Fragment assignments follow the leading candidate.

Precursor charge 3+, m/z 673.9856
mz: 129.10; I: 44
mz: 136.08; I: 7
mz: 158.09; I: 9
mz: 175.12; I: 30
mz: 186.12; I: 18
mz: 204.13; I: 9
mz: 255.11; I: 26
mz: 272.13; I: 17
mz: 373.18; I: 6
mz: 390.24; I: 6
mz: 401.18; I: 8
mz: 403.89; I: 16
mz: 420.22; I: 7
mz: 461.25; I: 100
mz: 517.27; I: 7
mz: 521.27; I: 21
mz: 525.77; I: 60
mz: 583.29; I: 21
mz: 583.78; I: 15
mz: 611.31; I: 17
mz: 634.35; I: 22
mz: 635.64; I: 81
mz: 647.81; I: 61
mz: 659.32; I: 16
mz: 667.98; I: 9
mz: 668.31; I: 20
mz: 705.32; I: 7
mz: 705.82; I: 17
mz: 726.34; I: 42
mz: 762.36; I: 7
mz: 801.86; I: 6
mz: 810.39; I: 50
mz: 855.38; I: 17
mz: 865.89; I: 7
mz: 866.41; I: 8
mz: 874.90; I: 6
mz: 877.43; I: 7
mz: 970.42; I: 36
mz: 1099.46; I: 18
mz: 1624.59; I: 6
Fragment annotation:
175.12  y1
420.22  y4
521.27  y5
634.35  y6
461.25  y8^2+
525.77  y9^2+
583.29  y10^2+
647.81  y11^2+
705.32  y12^2+
810.39  y14^2+
874.90  y15^2+
635.64  y16^3+
272.13  b2
401.18  b3
611.31  b5
726.34  b6
855.38  b7
970.42  b8
1099.46  b9
158.09  y1-NH3
865.89  y15-H2O^2+
255.11  b2-NH3
373.18  a3
667.98  precursor-H2O^3+
668.31  precursor-NH3^3+
Match: DREPIDEDEMRITSTGR (0.99)
Elemental formula: C80H134N26O33S
Matched intensity: 79%
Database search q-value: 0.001
Protein: DNA/RNA-binding protein ALBA1 (ALBA1, Q8IAX8)
Taxon: Plasmodium falciparum
Observed mass: 2018.935 Da
Residues whose order the peaks leave open: P4-I5, M10-R11, S14-G16

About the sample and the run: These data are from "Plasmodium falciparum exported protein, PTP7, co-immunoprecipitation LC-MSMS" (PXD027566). The sample originates from Plasmodium falciparum 3D7. Sample details: material: infected red blood cells, mid-trophozoite stage; genotype: PTP7-GFP endogenous tag; treatment: GFP-Trap pull-down of PTP7-GFP; time: mid-trophozoite stage; medium: RPMI 1640 with human serum and AlbuMAX II, human red blood cells; extract: co-immunoprecipitation eluate (GFP-Trap). Protease: trypsin. These spectra were measured on Q Exactive HF.